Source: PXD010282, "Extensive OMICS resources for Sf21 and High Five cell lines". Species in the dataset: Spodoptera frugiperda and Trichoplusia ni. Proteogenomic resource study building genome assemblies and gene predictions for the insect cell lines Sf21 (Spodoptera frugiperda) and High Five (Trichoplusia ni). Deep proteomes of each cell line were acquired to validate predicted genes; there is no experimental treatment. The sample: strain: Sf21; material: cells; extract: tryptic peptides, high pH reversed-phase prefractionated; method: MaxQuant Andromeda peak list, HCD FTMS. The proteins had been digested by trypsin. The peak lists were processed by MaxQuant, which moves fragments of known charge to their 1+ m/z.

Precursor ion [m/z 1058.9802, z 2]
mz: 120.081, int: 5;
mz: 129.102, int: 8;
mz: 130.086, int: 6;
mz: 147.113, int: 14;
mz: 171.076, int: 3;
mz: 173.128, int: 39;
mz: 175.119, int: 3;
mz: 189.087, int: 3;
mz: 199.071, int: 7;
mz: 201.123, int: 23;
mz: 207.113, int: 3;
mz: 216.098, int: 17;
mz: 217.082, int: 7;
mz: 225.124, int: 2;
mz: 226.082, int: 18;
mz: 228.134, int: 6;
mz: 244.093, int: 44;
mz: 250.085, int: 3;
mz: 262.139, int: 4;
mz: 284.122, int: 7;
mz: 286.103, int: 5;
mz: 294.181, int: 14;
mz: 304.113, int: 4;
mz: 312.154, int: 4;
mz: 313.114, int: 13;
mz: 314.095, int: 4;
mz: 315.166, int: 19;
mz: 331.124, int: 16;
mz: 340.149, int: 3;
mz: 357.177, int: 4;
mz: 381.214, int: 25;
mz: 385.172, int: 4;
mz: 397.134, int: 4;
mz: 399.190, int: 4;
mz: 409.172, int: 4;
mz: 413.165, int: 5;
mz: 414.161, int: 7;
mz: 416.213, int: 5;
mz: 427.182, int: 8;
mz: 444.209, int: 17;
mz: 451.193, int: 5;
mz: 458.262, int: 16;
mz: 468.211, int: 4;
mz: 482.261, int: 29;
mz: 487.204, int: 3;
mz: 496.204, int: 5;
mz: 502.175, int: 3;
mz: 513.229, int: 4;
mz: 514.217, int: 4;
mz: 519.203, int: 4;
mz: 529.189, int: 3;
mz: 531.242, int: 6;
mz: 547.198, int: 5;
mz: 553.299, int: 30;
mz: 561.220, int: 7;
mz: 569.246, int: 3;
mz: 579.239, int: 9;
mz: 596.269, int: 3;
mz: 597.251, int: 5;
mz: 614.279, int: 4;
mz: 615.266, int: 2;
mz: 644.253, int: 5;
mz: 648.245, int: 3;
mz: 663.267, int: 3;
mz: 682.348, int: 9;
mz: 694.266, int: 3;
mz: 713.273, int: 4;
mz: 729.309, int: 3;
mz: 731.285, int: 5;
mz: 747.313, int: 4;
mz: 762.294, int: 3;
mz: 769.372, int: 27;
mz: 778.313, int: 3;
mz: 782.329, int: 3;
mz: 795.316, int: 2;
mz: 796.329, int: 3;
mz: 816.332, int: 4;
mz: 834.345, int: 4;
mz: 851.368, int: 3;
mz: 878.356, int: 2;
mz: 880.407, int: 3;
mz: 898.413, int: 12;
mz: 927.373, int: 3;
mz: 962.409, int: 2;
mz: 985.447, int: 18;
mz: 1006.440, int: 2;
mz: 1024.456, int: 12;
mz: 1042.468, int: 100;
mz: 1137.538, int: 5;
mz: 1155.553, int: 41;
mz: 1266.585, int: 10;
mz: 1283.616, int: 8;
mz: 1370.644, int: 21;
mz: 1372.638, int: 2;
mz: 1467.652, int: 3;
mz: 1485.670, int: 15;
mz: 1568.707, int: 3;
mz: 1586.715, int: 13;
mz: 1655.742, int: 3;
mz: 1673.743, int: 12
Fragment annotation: 147.113 = y1+ +K | 294.181 = y2+ +F | 381.214 = y3+ +S | 482.261 = y4+ +T | 553.299 = y5+ +A | 769.372 = y7+ +SE | 898.413 = y8+ +E | 985.447 = y9+ +S | 1042.468 = y10+ +G | 1155.553 = y11+ +I | 1283.616 = y12+ +Q | 1370.644 = y13+ +S | 1485.670 = y14+ +D | 1586.715 = y15+ +T | 1673.743 = y16+ +S | 201.123 = b2+ +SL | 315.166 = b3+ +N | 444.209 = b4+ +E | 531.242 = b5+ +S | 747.313 = b7+ +TD | 834.345 = b8+ +S | 962.409 = b9+ +Q | 129.102 = y1-H2O+ | 130.086 = y1-NH3+ | 880.407 = y8-H2O+ | 1024.456 = y10-H2O+ | 1137.538 = y11-H2O+ | 1266.585 = y12-NH3+ | 1467.652 = y14-H2O+ | 1568.707 = y15-H2O+ | 1655.742 = y16-H2O+ | 427.182 = b4-NH3+ | 513.229 = b5-H2O+ | 514.217 = b5-NH3+ | 614.279 = b6-H2O+ | 615.266 = b6-NH3+ | 729.309 = b7-H2O+ | 816.332 = b8-H2O+ | 173.128 = a2+ | 416.213 = a4+ | 171.076 = int ST-H2O | 189.087 = int ST | 199.071 = int ES-H2O | 216.098 = int SQ | 217.082 = int ES | 226.082 = int NE-H2O | 228.134 = int LN | 244.093 = int NE | 286.103 = int STD-H2O | 304.113 = int STD | 313.114 = int NES-H2O | 331.124 = int NES | 357.177 = int LNE | 120.081 = immonium F
Ranked matches:
- SLNESTDSQIGSESEATSFK 99%
Error: +0.7 ppm; Explained intensity: 79%; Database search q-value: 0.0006; Protein: SFRICE_013846 (LOC118269318, A0A2H1WTM8); Protein's organism: Spodoptera frugiperda; Measured neutral mass: 2115.946 Da